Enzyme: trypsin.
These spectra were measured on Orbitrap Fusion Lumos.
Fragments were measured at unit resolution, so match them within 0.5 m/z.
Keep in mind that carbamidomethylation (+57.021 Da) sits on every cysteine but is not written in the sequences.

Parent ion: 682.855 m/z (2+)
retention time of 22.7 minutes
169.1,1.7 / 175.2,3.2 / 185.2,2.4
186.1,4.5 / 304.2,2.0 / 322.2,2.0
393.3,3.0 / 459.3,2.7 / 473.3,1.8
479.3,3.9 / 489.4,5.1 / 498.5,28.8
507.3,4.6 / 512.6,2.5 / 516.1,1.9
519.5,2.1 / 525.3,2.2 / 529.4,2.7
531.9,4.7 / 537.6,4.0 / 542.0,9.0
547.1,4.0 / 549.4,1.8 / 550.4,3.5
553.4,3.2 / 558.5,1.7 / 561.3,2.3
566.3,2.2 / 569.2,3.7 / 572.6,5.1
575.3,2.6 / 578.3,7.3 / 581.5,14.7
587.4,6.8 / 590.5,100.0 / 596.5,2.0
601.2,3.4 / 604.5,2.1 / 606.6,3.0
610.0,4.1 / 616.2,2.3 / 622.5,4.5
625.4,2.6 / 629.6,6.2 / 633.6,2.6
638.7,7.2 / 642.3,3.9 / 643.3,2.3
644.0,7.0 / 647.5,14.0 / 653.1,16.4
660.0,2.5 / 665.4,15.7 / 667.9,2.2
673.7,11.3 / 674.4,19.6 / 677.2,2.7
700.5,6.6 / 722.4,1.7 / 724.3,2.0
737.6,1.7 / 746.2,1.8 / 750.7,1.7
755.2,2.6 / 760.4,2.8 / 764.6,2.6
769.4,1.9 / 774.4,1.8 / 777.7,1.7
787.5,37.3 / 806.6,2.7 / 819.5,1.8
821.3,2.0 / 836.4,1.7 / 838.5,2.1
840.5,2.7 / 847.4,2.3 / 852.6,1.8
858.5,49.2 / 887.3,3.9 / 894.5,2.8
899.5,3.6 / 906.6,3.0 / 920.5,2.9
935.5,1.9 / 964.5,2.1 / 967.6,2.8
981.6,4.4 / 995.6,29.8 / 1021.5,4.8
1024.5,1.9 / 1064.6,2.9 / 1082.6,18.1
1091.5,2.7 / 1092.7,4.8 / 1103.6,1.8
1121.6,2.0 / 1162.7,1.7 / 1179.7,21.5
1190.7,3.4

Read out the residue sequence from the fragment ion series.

Precursor m/z 682.855 at 2+ works out to 1363.695 Da neutral mass.

y series, C-terminal end first, starting from the mass of water plus a proton (19.018):
y1 175.2: +156.2 = R
y ion 459.3: +284.1 = maybe F + H, or H + M(+15.99), or K/Q + R; order not shown
y ion 587.4: +128.1 = K/Q
y ion 700.5: +113.1 = L/I
y ion 787.5: +87.0 = S
y ion 858.5: +71.0 = A
y ion 995.6: +137.1 = H
y ion 1082.6: +87.0 = S
y ion 1179.7: +97.1 = P
Subtract the last y ion from the whole peptide (MH+): 185.0 = maybe A + N, or G + K/Q; order not shown

The b series goes from the N-terminus, and its starting value is a proton (1.007):
b2 186.1: +185.1 = maybe A + N, or G + K/Q; order not shown
b ion 507.3: +321.2 = residues left unassigned
b ion 578.3: +71.0 = A
b ion 665.4: +87.1 = S
b ion 906.6: +241.2 = maybe K/Q + L/I; order not shown
b ion 1091.5: +184.9 = maybe A + N, or G + K/Q; order not shown
b ion 1190.7: +99.2 = V
MH+ less water exceeds the last b ion by 156.0, corresponding to R

These steps get as far as (185.1 Da)PSHASL(K/Q)(184.9 Da)VR, leaving the gaps open. I and L are not distinguished.

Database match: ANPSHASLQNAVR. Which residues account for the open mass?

AN accounts for the 185.1 gap (calc. 185.080).
NA accounts for the 184.9 gap (calc. 185.080).
The whole peptide comes to 1363.696 Da, against 1363.695 measured.

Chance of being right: 0.99
Peak identities:
175.2	y1
186.1	b2
459.3	y4
479.3	a5
498.5	y9^2+
507.3	b5
542.0	y10^2+
561.3	b6-17
578.3	b6
581.5	y11-18^2+
587.4	y5
590.5	y11^2+
647.5	y12^2+ or b7-18
665.4	b7
673.7	p-18^2+
700.5	y6
760.4	b8-18
787.5	y7
840.5	y8-18
858.5	y8
906.6	b9
995.6	y9
1064.6	y10-18
1082.6	y10
1091.5	b11
1179.7	y11
1190.7	b12